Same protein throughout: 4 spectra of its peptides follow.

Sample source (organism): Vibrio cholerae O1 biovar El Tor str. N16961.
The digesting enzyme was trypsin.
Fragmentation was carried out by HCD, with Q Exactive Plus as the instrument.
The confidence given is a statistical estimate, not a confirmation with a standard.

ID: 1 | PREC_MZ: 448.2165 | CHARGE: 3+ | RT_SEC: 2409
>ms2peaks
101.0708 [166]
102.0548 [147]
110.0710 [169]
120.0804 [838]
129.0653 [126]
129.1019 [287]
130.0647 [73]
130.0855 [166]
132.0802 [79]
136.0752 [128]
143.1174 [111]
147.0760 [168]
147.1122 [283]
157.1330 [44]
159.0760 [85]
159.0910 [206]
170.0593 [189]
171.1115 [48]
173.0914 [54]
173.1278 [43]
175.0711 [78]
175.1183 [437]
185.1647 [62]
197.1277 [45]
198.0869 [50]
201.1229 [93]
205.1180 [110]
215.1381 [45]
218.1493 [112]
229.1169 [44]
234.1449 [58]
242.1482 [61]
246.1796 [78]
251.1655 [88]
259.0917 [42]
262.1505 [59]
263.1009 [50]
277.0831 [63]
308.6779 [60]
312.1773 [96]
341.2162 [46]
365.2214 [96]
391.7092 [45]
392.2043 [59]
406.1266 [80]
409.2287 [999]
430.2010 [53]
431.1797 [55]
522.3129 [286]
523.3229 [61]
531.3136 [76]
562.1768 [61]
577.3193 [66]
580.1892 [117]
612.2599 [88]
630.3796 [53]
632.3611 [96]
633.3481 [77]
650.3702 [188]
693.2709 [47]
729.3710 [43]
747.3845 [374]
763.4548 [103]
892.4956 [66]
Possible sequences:
* SSM[Oxidation]EEIQLPHR - confident
Peaks accounted for:
mz,ion
175.1183,y1+
312.1773,y2+
409.2287,y3+
205.1180,y3++
522.3129,y4+
650.3702,y5+
763.4548,y6+
892.4956,y7+
175.0711,b2+
580.1892,b5+
693.2709,b6+
392.2043,y3-NH3+
633.3481,y5-NH3+
562.1768,b5-H2O+
147.0760,a2+
406.1266,internal-M[Oxidation]EE
101.0708,immonium Q
102.0548,immonium E
110.0710,immonium H

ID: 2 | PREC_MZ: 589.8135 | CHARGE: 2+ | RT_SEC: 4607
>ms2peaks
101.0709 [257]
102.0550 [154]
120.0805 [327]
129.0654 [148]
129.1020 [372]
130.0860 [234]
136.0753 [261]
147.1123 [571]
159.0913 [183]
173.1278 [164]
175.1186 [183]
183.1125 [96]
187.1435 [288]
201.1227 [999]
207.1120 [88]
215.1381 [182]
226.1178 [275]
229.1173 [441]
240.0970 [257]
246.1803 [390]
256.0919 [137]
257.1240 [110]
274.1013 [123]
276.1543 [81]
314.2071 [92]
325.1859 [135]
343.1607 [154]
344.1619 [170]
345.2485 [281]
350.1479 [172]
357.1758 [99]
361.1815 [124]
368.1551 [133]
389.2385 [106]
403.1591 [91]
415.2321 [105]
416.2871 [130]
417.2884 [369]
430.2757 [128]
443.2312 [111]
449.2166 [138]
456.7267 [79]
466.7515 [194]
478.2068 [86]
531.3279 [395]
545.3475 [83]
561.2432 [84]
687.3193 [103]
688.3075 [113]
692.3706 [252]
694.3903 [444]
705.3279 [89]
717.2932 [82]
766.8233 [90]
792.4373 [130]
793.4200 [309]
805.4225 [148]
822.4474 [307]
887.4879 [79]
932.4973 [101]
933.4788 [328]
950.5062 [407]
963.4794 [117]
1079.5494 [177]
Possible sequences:
* VEQQYWVVK - confident
Peaks accounted for:
mz,ion
147.1123,y1+
246.1803,y2+
345.2485,y3+
531.3279,y4+
694.3903,y5+
822.4474,y6+
950.5062,y7+
1079.5494,y8+
229.1173,b2+
357.1758,b3+
129.1020,y1-H2O+
130.0860,y1-NH3+
805.4225,y6-NH3+
933.4788,y7-NH3+
201.1227,a2+
257.1240,internal-QQ
350.1479,internal-YW
449.2166,internal-YWV
478.2068,internal-QYW
101.0709,immonium Q
102.0550,immonium E
136.0753,immonium Y
159.0913,immonium W

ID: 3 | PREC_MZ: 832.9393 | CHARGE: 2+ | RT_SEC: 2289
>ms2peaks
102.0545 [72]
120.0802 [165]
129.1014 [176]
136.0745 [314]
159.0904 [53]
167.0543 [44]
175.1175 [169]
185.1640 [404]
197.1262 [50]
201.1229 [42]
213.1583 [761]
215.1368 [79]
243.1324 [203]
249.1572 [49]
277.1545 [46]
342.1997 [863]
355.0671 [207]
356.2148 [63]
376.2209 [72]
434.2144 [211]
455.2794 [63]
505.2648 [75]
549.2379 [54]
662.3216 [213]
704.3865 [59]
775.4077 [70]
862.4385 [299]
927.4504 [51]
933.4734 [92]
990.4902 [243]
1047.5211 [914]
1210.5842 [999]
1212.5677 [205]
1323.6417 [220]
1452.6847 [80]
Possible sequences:
* VLEIYGGASILDQMR - confident
Peaks accounted for:
mz,ion
175.1175,y1+
434.2144,y3+
549.2379,y4+
662.3216,y5+
775.4077,y6+
862.4385,y7+
933.4734,y8+
990.4902,y9+
1047.5211,y10+
1210.5842,y11+
213.1583,b2+
342.1997,b3+
455.2794,b4+
185.1640,a2+
201.1229,internal-SI
215.1368,internal-LE-CO
243.1324,internal-LE
249.1572,internal-IY-CO
277.1545,internal-IY
356.2148,internal-LEI
102.0545,immonium E
136.0745,immonium Y

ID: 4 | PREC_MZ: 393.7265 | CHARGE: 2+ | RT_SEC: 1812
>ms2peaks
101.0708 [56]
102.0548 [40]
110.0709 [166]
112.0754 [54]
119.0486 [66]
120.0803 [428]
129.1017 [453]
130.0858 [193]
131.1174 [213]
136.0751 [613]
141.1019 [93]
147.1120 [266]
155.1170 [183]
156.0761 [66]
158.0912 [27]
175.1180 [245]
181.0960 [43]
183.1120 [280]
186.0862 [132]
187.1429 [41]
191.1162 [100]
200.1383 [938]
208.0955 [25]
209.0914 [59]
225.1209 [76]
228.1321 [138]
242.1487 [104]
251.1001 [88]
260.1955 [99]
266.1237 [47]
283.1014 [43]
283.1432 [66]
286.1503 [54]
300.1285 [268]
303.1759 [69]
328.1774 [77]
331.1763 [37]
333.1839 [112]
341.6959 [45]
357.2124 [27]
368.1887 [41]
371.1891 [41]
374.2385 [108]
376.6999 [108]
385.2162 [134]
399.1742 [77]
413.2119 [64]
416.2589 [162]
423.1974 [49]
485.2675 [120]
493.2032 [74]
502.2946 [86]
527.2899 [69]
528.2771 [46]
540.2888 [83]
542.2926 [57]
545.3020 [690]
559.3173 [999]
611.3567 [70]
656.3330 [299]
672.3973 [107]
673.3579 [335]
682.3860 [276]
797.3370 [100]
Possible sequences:
* NLGQNIK - confident
Peaks accounted for:
mz,ion
147.1120,y1+
260.1955,y2+
374.2385,y3+
502.2946,y4+
559.3173,y5+
672.3973,y6+
228.1321,b2+
413.2119,b4+
129.1017,y1-H2O+
130.0858,y1-NH3+
357.2124,y3-NH3+
485.2675,y4-NH3+
542.2926,y5-NH3+
200.1383,a2+
385.2162,precursor-NH3++
300.1285,internal-GQN
101.0708,immonium Q

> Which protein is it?
ATP-dependent RNA helicase DeaD (deaD, Q9KLE2).

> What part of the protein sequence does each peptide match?
NLGQNIK (116-122), VLEIYGGASILDQMR (126-140), VEQQYWVVK (240-248), SSMEEIQLPHR (386-396).

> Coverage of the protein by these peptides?
Covered residues: 42/663 (6%).